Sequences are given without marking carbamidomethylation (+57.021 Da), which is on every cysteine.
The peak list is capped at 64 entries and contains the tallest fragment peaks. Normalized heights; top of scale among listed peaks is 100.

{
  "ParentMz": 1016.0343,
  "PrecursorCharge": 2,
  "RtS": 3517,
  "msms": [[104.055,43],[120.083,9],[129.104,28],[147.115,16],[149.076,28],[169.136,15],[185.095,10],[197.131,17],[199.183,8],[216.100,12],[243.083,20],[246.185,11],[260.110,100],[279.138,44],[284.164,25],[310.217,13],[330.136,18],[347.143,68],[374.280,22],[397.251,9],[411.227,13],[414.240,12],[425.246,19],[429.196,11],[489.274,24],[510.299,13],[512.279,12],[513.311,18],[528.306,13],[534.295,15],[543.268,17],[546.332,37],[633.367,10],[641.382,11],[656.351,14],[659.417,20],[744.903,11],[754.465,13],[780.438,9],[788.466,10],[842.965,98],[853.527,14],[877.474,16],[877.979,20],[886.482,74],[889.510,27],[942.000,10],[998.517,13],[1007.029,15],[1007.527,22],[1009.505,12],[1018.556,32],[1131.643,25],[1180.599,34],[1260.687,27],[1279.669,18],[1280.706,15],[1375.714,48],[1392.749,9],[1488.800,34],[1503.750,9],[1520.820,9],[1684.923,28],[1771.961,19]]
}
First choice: MQSPVLDELETEIGDKVK
Assignment confidence: very strong, 99%
Theoretical neutral mass: 2030.0242 Da; Precursor mass error: +14.7 ppm; Share of listed intensity explained: 72%; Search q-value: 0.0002; Organism: Carnobacterium maltaromaticum; Measured neutral mass: 2030.054 Da; Residues whose order the peaks leave open: M1-Q2, P4-V5, G14-D15
Labelled peaks: [(104.06, "imm M"), (129.10, "y1-H2O"), (147.12, "y1"), (169.14, "internal PV-CO"), (185.10, "internal SP"), (197.13, "internal PV"), (216.10, "internal QS"), (243.08, "b2-NH3"), (246.19, "y2"), (260.11, "b2"), (284.16, "internal SPV"), (310.22, "internal PVL"), (347.14, "b3"), (374.28, "y3"), (397.25, "internal SPVL"), (414.24, "internal IGDK"), (425.25, "internal PVLD"), (543.27, "b5"), (546.33, "y5"), (656.35, "b6"), (659.42, "y6"), (744.90, "y13++"), (788.47, "y7"), (842.97, "y15++"), (877.47, "y16-H2O++"), (877.98, "y16-H2O++ isotope"), (886.48, "y16++"), (889.51, "y8"), (942.00, "y17-NH3++"), (1007.03, "precursor-H2O++"), (1007.53, "precursor-NH3++"), (1018.56, "y9"), (1131.64, "y10"), (1260.69, "y11"), (1375.71, "y12"), (1488.80, "y13"), (1684.92, "y15"), (1771.96, "y16")]

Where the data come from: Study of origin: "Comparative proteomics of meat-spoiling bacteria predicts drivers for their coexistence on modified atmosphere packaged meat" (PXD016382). Experimental condition: material: bacterial cells; medium: meat simulation medium; time: exponential growth phase. Protein digestion was performed with trypsin. Fragmentation by HCD; spectra measured on Q Exactive HF-X.